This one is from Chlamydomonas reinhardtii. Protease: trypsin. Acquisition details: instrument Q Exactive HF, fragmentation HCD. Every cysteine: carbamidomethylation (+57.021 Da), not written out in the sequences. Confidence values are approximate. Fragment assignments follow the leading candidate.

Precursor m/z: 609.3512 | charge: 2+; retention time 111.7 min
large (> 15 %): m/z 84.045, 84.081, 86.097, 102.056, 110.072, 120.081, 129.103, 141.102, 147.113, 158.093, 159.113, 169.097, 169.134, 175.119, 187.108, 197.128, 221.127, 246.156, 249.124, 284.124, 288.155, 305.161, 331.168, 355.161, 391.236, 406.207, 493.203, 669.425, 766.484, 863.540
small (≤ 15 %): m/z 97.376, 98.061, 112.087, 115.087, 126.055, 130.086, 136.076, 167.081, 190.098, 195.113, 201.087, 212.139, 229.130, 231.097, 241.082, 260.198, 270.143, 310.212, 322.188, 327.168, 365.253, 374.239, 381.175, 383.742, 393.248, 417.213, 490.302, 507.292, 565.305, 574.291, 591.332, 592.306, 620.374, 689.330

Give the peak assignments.
84.081 -> immonium K-17 | 86.097 -> immonium L/I | 129.103 -> y1-18 | 130.086 -> y1-17 | 141.102 -> a2 | 147.113 -> y1 | 169.097 -> b2 | 260.198 -> y2 | 284.124 -> b3 | 327.168 -> a4 | 355.161 -> b4 | 374.239 -> y3 | 381.175 -> int(DAPP) | 383.742 -> y7(2+) | 391.236 -> int(PPPV) | 393.248 -> int(PPVV) | 490.302 -> int(PPPVV) | 507.292 -> int(PPVVN) | 620.374 -> int(PPVVNI) | 669.425 -> y6 | 766.484 -> y7 | 863.540 -> y8

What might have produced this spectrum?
{"PADAPPPVVNIK": "99%"}